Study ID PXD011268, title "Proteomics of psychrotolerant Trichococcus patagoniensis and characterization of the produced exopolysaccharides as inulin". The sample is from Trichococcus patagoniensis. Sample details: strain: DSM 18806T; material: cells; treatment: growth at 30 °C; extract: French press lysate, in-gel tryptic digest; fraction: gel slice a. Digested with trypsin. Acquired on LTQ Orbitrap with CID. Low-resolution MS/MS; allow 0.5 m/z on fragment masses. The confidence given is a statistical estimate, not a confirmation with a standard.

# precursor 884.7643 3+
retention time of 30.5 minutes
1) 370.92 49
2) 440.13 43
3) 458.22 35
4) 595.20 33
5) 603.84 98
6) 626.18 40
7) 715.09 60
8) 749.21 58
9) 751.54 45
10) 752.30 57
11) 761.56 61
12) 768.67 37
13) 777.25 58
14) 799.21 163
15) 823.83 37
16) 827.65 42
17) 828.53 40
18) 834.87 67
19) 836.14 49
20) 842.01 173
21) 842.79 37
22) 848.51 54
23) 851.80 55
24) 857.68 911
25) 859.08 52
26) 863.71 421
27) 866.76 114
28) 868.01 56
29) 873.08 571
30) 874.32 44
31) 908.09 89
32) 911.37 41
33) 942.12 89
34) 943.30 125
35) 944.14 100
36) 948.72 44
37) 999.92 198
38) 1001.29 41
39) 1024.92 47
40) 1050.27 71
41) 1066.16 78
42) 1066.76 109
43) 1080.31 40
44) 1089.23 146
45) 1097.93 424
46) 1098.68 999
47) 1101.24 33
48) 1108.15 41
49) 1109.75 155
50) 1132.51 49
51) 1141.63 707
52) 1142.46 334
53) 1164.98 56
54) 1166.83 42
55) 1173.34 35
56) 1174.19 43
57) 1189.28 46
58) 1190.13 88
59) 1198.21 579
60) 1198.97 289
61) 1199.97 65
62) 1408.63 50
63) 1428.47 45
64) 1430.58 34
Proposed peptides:
#1 EKLSPVLAMM[Oxidation]KSDSTEHGFQLC[Carbamidomethyl]K | 60%
#2 EKLSPVLAM[Oxidation]MKSDSTEHGFQLC[Carbamidomethyl]K | 35%
Protein match: Aldehyde-alcohol dehydrogenase (C8U37_1337, A0A2T5I843)
Observed mass: 2651.271 Da
Peak identities (best match):
ion	m/z
y20++	1141.63
y21++	1198.21
y19++	1097.93
y17++	999.92
y22+++	842.01
y21+++	799.21
y19-H2O++	1089.23
y16++	943.30
y10++	603.84
y15++	908.09
b17-H2O++	942.12
y6+	752.30
y12+	1408.63
b4+	458.22